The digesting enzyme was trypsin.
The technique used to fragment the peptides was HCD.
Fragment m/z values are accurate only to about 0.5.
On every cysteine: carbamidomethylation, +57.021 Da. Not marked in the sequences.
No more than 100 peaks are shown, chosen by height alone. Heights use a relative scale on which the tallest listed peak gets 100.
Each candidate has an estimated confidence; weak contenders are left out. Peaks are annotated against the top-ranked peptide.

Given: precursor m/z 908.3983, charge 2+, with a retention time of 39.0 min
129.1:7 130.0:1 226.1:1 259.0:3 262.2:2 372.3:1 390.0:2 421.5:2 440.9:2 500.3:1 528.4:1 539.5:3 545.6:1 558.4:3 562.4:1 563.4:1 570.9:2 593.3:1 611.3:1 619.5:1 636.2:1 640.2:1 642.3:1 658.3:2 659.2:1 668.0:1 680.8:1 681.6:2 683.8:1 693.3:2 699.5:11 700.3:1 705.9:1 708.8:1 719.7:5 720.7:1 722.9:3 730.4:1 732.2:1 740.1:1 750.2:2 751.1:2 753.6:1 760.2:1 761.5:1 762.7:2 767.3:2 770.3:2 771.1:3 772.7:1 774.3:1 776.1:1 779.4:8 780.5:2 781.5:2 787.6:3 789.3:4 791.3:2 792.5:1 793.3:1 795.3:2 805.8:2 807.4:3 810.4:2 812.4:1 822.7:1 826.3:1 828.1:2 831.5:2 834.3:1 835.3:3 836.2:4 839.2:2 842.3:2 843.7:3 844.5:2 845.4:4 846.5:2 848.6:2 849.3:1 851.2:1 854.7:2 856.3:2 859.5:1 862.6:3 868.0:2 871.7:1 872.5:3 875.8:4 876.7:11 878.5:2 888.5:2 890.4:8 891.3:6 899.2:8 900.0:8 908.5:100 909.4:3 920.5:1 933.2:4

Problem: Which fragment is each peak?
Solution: y(1)-H2O (129.1), b(2) (259.0), y(2) (262.2), b(3) (372.3), b(4) (500.3), b(5)-H2O (611.3), y(12)^2 (722.9), y(13)^2 (779.4), b(6) (789.3), y(7) (810.4), precursor-H2O^2 (899.2)

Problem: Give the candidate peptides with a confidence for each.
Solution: {"EELKECGCESGFKDK": "99%"}

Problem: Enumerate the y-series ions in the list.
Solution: y2, y7, y12 and y13.

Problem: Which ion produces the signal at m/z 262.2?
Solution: You are looking at y(2) at m/z 262.2, which corresponds to the last 2 residues (DK), charge 1+.

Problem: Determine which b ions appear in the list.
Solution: b2, b3, b4 and b6.